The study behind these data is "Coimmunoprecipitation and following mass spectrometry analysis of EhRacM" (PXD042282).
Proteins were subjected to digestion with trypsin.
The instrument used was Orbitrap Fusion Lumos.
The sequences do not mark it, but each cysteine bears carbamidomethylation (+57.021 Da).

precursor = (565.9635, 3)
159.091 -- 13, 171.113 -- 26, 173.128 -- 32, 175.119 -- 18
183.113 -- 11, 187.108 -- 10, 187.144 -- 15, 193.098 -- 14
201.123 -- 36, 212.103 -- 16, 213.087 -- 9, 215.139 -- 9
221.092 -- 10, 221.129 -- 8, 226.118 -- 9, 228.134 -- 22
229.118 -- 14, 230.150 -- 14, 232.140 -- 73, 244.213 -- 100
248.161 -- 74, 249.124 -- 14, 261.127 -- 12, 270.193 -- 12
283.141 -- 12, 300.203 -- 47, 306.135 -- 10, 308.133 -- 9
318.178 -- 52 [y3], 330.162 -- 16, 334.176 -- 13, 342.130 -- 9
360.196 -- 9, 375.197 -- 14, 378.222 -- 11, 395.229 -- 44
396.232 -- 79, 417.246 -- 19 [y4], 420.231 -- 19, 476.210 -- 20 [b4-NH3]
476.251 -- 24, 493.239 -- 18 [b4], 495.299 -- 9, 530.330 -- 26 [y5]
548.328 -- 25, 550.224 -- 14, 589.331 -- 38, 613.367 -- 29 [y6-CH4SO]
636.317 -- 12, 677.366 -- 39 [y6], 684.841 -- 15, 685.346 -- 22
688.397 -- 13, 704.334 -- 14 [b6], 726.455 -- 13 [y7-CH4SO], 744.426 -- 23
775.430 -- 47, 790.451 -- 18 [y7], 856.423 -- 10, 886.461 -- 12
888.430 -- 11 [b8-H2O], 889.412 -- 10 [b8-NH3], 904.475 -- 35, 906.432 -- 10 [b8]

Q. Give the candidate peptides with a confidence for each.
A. KYSNPNTTIM(ox)LVGNK
Reliability: 99%
Lower-ranked matches: none close
Likely interfering peptide: GAVESVLTGNGK [z=2] - b3 228.134, y4 375.197, y6 589.331, y7 688.397, y8 775.430, y9 904.475